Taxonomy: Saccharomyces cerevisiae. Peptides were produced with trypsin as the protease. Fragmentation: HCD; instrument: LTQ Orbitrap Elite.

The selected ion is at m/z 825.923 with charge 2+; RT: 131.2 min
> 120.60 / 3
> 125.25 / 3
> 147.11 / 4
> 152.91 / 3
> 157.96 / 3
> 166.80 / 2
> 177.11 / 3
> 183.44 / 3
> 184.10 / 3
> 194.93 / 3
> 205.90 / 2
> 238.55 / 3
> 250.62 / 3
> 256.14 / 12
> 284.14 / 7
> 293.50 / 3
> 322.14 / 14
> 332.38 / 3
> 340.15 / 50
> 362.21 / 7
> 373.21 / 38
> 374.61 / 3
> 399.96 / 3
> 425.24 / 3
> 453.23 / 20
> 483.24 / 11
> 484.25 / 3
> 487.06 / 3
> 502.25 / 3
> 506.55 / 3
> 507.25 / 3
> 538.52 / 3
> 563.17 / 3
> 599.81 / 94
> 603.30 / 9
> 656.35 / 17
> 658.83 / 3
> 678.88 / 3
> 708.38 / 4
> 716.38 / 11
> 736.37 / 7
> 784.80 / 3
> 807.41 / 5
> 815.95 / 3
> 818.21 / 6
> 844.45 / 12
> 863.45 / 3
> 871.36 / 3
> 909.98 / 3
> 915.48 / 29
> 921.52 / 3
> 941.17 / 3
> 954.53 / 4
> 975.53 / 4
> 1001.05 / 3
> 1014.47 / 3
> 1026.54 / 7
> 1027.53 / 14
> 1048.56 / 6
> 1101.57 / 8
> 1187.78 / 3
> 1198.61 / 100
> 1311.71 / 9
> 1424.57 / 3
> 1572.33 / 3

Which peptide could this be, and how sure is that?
{"(pyro)-QK(succ)LPWAQLTEPEK": "near certain"}

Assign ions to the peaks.
1198.61 y10
599.81 y10 2+
340.15 b2
373.21 y3
915.48 y8
453.23 b3
656.35 y11 2+
322.14 b2-H2O
844.45 y7
256.14 internal-PW-CO
483.24 internal-PWAQ
716.38 y6
603.30 y5
1311.71 y11
1101.57 y9
284.14 internal-PW
736.37 b5
1048.56 b8
807.41 b6
147.11 y1
425.24 a3
484.25 y4-H2O
502.25 y4

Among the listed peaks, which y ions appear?
y1, y3, y4, y5, y6, y7, y8, y9, y10 and y11.